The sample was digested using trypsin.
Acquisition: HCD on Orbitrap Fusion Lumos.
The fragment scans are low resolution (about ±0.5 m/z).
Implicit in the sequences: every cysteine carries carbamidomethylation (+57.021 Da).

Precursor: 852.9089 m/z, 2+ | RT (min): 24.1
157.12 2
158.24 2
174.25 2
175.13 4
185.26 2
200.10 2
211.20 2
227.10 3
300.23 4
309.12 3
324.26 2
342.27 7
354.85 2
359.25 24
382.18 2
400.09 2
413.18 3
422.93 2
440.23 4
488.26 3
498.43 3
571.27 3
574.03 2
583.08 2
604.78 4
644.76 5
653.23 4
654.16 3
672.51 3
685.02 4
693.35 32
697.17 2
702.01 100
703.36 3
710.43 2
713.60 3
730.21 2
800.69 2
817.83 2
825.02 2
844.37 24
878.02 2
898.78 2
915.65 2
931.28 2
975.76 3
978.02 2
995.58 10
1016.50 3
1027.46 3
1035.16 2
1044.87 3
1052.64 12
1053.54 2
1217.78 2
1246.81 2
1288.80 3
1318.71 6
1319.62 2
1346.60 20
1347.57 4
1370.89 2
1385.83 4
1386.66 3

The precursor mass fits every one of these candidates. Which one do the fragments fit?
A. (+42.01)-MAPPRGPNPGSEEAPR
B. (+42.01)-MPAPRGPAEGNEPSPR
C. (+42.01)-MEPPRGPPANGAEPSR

Choose C, (+42.01)-MEPPRGPPANGAEPSR.

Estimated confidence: very strong
Peaks accounted for:
- y14++, 702.01
- b6-NH3, 693.35
- y3, 359.25
- b13, 1346.60
- y11, 1052.64
- y10, 995.58
- y3-NH3, 342.27
- a13, 1318.71
- y1, 175.13
- y14-NH3, 1385.83
- b13 13C, 1347.57
- y13-NH3, 1288.80
- y14-NH3 13C, 1386.66
- y4, 488.26
- y10++, 498.43
- y1-H2O, 157.12
- b1, 174.25
- y11 13C, 1053.54
- y7, 730.21
- b3, 400.09
- b6, 710.43
- b3-H2O, 382.18